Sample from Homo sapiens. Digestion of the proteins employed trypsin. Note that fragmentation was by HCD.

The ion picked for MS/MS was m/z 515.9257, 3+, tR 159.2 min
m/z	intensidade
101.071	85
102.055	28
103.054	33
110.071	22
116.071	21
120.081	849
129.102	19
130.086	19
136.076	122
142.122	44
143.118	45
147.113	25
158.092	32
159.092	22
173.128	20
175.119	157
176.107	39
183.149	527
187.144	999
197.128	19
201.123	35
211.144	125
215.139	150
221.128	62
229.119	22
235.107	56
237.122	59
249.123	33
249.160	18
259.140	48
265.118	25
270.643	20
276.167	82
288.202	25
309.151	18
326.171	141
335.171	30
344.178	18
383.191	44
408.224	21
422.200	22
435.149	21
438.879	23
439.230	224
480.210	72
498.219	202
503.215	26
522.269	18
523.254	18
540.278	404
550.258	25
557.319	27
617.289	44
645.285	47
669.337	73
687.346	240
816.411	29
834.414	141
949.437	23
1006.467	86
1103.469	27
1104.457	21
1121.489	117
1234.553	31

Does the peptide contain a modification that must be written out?
Yes, modified as follows: deamidation on N7.

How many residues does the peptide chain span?
It has 13 residues.

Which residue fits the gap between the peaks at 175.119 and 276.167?
The difference is 101.048, which corresponds to threonine (T), residue mass 101.048.

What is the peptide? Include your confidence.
{"TIPIDGN[+0.9840]FFTYTR": "near certain, 99%"}

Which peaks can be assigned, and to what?
y1	175.119
y2	276.167
y3	439.230
y4	540.278
y4++	270.643
y5	687.346
y5++	344.178
y6	834.414
y7	949.437
y8	1006.467
y9	1121.489
b2	215.139
y1-NH3	158.092
y2-NH3	259.140
y3-NH3	422.200
y4-H2O	522.269
y4-NH3	523.254
y5-H2O	669.337
y5-H2O++	335.171
y6-H2O	816.411
y9-NH3	1104.457
b2-H2O	197.128
a2	187.144
internal IP-CO	183.149
internal ID-CO	201.123
internal IP	211.144
internal FT-CO	221.128
internal ID	229.119
internal TY-CO	237.122
internal FT	249.123
internal TY	265.118
internal PID	326.171
internal PIDG	383.191
internal DGN[+0.9840]F	435.149
internal PIDGN[+0.9840]	498.219
internal PIDGN[+0.9840]F	645.285
Imm-F	120.081
Imm-Y	136.076

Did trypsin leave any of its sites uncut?
No.

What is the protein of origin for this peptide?
Aldehyde dehydrogenase 1A1 (ALDH1A1, P00352), residues 144 to 156.

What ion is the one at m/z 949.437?
The peak at m/z 949.437 belongs to y7, i.e. the last 7 residues (NFFTYTR), charge 1+.